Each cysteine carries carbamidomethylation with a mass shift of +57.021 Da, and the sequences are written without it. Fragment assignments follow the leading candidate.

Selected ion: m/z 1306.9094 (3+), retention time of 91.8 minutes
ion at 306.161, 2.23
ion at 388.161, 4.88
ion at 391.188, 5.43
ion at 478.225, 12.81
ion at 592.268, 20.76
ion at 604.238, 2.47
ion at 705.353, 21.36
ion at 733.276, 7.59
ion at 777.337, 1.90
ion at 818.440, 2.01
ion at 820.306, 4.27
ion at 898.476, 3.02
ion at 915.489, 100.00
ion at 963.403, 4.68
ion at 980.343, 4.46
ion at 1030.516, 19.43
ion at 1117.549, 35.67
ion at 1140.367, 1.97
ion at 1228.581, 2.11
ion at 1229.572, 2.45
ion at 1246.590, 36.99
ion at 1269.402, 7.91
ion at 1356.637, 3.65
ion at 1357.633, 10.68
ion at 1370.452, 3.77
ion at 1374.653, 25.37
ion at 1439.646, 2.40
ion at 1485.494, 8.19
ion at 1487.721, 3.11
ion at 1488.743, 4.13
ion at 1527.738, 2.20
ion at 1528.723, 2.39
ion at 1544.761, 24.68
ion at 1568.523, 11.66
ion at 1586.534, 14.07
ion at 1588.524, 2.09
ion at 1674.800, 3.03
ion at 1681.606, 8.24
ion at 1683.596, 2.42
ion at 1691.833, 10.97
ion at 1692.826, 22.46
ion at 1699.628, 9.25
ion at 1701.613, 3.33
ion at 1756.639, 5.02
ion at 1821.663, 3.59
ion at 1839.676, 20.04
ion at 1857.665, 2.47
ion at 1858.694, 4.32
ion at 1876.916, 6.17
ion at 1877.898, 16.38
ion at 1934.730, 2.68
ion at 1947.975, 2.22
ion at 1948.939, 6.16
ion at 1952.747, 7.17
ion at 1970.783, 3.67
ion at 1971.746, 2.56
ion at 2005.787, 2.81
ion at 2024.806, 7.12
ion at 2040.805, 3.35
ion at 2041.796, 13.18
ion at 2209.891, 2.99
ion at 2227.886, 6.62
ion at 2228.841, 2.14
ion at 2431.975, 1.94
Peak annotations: b3 at 388.161, y3 at 391.188, y4 at 478.225, y5 at 592.268, b5 at 604.238, y6 at 705.353, b6 at 733.276, y7 at 818.440, b7 at 820.306, y8-17 at 898.476, y8 at 915.489, b8 at 980.343, y9 at 1030.516, y10 at 1117.549, b9 at 1140.367, y11-18 at 1228.581, y11-17 at 1229.572, y11 at 1246.590, b10 at 1269.402, y12-18 at 1356.637, y12-17 at 1357.633, b11 at 1370.452, y12 at 1374.653, b12 at 1485.494, y13 at 1487.721, y14-17 at 1527.738, y14 at 1544.761, b13-18 at 1568.523, b13 at 1586.534, y15-17 at 1674.800, b14-18 at 1681.606, y15 at 1691.833, b14 at 1699.628, b15 at 1756.639, b16-18 at 1839.676, b16 at 1857.665, y16 at 1877.898, y17 at 1948.939, b17-18 at 1952.747, b17 at 1970.783, b18 at 2041.796, b19-18 at 2209.891, b19 at 2227.886, b21 at 2431.975
Potential peptides:
1) SHYSEESCCETDTLGTLAWFGLQESDPILNSSER (prob. 0.99)
Modifications: only the fixed ones; Calculated monoisotopic mass: 3917.6996 Da; Precursor mass error: +1.7 ppm; Matched intensity: 86%; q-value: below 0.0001; Precursor neutral mass: 3917.706 Da; Residues the ladder does not order: S1-Y3, S4-E5, S32-R34

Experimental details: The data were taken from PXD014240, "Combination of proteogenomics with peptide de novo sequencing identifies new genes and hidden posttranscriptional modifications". Origin (species): Sordaria macrospora. Conditions of this sample: strain: R19027 (wild type); genotype: wild type; genome: PRJNA391581; material: mycelium; time: 7 days; medium: BMM liquid medium; method: trypsin digestion, pH 8. Digest: trypsin.